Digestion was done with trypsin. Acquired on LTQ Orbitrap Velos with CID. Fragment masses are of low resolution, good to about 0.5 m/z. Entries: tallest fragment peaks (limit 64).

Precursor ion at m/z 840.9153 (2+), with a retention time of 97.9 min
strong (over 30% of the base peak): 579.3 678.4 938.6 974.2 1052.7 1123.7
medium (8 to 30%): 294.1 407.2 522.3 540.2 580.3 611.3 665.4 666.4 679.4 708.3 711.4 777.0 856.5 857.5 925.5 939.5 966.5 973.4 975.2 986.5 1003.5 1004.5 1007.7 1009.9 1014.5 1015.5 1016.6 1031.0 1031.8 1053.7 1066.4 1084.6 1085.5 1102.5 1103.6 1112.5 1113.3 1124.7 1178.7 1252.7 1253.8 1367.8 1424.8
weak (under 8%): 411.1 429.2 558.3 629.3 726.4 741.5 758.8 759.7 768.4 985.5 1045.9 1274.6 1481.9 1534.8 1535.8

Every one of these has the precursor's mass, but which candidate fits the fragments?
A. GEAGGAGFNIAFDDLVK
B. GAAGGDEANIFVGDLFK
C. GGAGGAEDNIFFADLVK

B, namely GAAGGDEANIFVGDLFK. Matched ions (b and y): 1 for A, 22 for B and 2 for C.

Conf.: firm, 99%
Labelled peaks: 579.3 = y5, 1052.7 = y9, 1123.7 = y10, 678.4 = y6, 938.6 = y8, 1102.5 = b12, 777.0 = y15++, 1053.7 = y9 iso1, 1124.7 = y10 iso1, 1252.7 = y11, 580.3 = y5 iso1, 679.4 = y6 iso1, 522.3 = y4, 856.5 = b10, 407.2 = y3, 939.5 = y8 iso1, 1003.5 = b11, 1084.6 = b12-H2O, 857.5 = b10 iso1, 611.3 = b8-H2O, 986.5 = b11-NH3, 1367.8 = y12, 1103.6 = b12 iso1, 1424.8 = y13, 540.2 = b7-H2O, 1253.8 = y11 iso1, 1004.5 = b11 iso1, 294.1 = y2, 411.1 = b6-H2O, 726.4 = b9-NH3, 558.3 = b7, 741.5 = y14++, 429.2 = b6, 1481.9 = y14, 985.5 = b11-H2O, 1274.6 = b14, 629.3 = b8